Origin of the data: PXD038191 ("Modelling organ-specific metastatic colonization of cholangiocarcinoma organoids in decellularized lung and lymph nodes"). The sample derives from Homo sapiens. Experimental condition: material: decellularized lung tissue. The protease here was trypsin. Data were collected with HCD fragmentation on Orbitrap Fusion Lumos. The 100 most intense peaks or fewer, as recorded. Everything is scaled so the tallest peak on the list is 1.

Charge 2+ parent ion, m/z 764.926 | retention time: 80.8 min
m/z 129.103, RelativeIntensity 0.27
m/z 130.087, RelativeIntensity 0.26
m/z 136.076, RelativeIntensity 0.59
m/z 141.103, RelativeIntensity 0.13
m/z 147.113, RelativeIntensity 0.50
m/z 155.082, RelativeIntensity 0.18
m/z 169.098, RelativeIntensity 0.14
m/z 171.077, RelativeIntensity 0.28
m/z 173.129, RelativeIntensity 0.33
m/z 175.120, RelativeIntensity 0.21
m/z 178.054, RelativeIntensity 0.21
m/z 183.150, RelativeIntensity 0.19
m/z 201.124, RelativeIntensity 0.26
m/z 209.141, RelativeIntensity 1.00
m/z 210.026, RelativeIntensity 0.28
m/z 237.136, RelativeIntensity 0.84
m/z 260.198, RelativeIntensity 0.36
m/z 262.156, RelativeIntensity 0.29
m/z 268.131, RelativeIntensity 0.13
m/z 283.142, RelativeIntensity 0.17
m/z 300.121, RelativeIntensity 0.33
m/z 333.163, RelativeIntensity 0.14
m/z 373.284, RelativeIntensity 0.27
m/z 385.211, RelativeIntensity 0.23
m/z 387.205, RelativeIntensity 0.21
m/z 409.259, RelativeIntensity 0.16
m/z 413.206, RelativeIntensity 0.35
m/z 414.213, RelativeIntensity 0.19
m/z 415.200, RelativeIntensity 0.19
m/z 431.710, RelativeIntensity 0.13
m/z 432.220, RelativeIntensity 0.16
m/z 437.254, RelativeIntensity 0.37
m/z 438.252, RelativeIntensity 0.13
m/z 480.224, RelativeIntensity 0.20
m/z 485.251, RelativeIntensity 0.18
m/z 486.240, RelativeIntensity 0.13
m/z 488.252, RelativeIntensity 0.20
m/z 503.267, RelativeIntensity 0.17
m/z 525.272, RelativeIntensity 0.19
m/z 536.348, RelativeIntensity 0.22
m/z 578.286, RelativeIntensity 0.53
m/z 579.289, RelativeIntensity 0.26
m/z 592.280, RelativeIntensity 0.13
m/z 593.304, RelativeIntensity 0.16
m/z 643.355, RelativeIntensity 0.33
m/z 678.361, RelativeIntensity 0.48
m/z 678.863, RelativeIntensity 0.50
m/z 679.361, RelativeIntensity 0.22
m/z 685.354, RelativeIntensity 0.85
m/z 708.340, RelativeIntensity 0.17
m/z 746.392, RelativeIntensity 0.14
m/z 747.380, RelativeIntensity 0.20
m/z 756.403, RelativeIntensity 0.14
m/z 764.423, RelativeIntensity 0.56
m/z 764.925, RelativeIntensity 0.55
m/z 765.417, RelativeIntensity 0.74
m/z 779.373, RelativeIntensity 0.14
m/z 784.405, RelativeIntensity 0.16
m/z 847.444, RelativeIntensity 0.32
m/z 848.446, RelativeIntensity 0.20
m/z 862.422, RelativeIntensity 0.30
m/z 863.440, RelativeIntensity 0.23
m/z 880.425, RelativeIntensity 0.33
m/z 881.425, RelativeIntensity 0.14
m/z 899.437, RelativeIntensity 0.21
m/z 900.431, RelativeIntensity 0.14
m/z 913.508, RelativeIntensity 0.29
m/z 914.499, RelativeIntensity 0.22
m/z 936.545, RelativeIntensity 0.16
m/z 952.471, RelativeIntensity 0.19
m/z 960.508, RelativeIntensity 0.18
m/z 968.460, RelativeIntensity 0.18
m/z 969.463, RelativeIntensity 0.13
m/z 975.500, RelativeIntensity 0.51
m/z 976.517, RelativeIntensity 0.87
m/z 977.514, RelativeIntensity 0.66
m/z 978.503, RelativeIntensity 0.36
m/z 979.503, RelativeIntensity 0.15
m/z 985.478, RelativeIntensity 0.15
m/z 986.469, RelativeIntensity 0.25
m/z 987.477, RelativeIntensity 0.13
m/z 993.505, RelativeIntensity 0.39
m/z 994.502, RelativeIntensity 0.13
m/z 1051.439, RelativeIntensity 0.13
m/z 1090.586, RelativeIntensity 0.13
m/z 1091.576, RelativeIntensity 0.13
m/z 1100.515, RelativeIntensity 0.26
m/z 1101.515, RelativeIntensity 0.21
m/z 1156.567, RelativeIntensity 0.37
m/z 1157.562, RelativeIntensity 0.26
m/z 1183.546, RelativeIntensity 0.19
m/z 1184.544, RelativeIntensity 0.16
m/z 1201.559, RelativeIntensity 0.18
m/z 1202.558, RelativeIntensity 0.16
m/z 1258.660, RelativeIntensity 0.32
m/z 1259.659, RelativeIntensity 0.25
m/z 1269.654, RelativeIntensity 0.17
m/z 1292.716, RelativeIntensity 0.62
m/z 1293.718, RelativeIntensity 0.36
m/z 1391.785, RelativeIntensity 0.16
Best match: HVNEIN(deam)ATIYLLK, probability 0.98
Modified residues: deamidation on N6 | Elemental formula: C70H113N17O21 | Theoretical neutral mass: 1527.8297 Da | Intensity explained: 34% | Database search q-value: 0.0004 | Source protein: Laminin subunit alpha-4 (LAMA4, Q16363) | Protein's organism: Homo sapiens | Observed mass: 1527.837 Da
Fragment matches: 147.113: y(1) | 260.198: y(2) | 373.284: y(3) | 536.348: y(4) | 936.545: y(8) | 1292.716: y(11) | 1391.785: y(12) | 237.136: b(2) | 480.224: b(4) | 593.304: b(5) | 708.340: b(6) | 779.373: b(7) | 880.425: b(8) | 993.505: b(9) | 1156.567: b(10) | 1269.654: b(11) | 129.103: y(1)-18 | 130.087: y(1)-17 | 431.710: b(8)-18^2 | 975.500: b(9)-18 | 488.252: b(9)-18^2 | 209.141: a(2) | 764.925: precursor^2 | 136.076: immonium Y | 881.425: b(8) iso1 | 994.502: b(9) iso1 | 1157.562: b(10) iso1 | 1293.718: y(11) iso1